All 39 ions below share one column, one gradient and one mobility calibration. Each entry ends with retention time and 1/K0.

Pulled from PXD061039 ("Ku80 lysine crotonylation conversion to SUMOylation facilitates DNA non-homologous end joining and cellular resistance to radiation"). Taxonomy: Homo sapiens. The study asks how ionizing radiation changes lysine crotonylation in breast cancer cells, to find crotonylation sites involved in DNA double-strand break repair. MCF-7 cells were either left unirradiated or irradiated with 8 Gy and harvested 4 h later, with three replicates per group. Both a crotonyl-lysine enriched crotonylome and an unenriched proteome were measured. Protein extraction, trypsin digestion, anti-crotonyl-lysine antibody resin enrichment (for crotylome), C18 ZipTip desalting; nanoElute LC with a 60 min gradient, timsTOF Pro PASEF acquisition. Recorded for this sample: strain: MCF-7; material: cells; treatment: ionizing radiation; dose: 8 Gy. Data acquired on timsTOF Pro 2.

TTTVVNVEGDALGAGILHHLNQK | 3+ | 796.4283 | 51.2 min | 0.995
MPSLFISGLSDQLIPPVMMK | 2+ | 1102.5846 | 85.8 min | 1.280
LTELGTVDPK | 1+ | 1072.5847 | 18.8 min | 1.191
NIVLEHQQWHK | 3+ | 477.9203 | 10.2 min | 0.766
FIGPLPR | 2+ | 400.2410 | 26.1 min | 0.786
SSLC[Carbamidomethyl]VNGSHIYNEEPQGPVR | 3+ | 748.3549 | 25.8 min | 0.894
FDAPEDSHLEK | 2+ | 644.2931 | 10.9 min | 0.978
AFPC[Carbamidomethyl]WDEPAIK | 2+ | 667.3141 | 46.0 min | 0.952
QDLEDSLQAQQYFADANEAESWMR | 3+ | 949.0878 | 76.2 min | 1.003
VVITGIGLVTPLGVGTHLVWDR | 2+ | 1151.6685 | 80.0 min | 1.338
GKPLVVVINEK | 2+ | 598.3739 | 18.0 min | 0.941
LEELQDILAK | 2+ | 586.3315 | 47.8 min | 0.917
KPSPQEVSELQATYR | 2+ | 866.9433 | 19.1 min | 1.094
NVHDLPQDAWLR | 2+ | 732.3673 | 31.8 min | 1.021
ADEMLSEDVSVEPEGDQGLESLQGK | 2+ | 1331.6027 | 54.4 min | 1.337
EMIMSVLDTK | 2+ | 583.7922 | 45.8 min | 0.933
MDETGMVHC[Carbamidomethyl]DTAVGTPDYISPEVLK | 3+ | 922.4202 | 52.7 min | 1.026
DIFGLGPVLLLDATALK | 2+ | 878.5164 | 88.7 min | 1.137
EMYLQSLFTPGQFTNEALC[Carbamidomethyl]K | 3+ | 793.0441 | 78.8 min | 0.944
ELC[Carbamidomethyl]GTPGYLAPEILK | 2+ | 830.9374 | 56.0 min | 1.120
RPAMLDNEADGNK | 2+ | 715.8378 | 6.5 min | 0.982
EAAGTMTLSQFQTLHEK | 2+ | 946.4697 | 34.2 min | 1.244
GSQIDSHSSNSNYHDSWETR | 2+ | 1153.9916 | 7.9 min | 1.181
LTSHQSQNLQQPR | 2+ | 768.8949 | 5.2 min | 1.011
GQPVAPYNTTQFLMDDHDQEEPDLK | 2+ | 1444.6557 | 50.4 min | 1.345
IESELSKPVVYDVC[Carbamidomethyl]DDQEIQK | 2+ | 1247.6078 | 37.1 min | 1.292
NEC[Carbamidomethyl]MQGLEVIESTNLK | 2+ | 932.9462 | 50.2 min | 1.148
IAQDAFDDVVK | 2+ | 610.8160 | 32.0 min | 0.942
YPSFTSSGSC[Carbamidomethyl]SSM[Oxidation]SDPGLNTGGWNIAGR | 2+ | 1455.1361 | 55.8 min | 1.350
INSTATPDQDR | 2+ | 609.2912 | 5.2 min | 0.903
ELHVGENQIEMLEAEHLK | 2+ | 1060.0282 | 42.3 min | 1.222
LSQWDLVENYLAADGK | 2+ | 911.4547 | 72.6 min | 1.128
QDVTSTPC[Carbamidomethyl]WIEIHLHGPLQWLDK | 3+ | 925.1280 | 76.1 min | 0.966
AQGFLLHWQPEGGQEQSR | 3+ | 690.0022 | 39.7 min | 0.874
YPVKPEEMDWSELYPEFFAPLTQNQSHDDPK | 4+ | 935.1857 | 78.8 min | 1.119
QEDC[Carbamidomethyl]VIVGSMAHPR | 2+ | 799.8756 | 18.5 min | 1.104
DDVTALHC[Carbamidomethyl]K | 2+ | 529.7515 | 6.1 min | 0.881
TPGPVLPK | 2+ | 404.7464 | 12.9 min | 0.771
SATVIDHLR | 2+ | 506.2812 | 11.3 min | 0.862